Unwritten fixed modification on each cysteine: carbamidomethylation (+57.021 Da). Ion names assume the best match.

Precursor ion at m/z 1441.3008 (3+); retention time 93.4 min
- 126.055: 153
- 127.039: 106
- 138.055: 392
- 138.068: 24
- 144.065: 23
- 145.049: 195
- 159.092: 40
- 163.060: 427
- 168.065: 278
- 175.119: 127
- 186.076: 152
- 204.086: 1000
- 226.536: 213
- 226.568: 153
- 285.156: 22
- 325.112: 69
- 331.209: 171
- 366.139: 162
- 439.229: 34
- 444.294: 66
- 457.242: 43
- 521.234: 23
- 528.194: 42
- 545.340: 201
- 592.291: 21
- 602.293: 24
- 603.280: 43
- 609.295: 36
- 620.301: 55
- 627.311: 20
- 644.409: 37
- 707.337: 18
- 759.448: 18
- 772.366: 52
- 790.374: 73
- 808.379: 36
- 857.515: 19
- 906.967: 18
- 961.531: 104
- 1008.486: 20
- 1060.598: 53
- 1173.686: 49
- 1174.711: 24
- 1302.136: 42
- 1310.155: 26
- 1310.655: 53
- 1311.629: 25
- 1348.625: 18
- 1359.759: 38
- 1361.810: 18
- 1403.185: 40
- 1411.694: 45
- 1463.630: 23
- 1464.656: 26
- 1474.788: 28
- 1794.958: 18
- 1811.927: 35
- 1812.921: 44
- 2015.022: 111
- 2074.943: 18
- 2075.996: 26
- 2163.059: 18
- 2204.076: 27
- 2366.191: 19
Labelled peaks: {"175.12": "y1 +R", "331.21": "y3 +GV", "444.29": "y4 +L", "545.34": "y5 +T", "644.41": "y6 +V", "857.52": "y8 +VN", "1811.93": "y16", "2163.06": "y19 +YST", "285.16": "b3 +VGQ", "457.24": "b5 +TA", "620.30": "b6 +Y", "707.34": "b7 +S", "808.38": "b8 +T", "1463.63": "b14", "2074.94": "b19", "439.23": "b5-H2O", "602.29": "b6-H2O", "603.28": "b6-NH3", "790.37": "b8-H2O", "138.06": "oxonium HexNAc fragment", "144.07": "oxonium HexNAc fragment", "168.07": "oxonium HexNAc-2H2O", "186.08": "oxonium HexNAc-H2O", "204.09": "oxonium HexNAc", "366.14": "oxonium HexHexNAc", "528.19": "oxonium Hex2HexNAc", "1310.16": "Y0^2", "1411.69": "Y1^2", "159.09": "immonium W", "1310.66": "Y0^2 iso1", "1812.92": "y16 iso1"}
ID: VGQTAYSTPNEEADWLVN(HexNAc2Hex8)VTLGVR - fairly confident, 90%
Modifications: an N-glycan of composition HexNAc2Hex8 on N18 | Precursor mass error: +0.4 ppm | Share of listed intensity explained: 60% | Bonds covered: 12 of 23 | Source protein: Beta-mannosidase A (FOMPIDRAFT_63334, S8F5T1) | Position in protein: 213-236 | Measured neutral mass: 4320.881 Da | Stretches of unproven order: V1-Q3, T4-A5, P9-D14, W15-L16, V17-N18, G22-V23

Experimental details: The sample under study is from Fomitopsis pinicola. Proteins were digested with trypsin. The instrument was Orbitrap Exploris 480.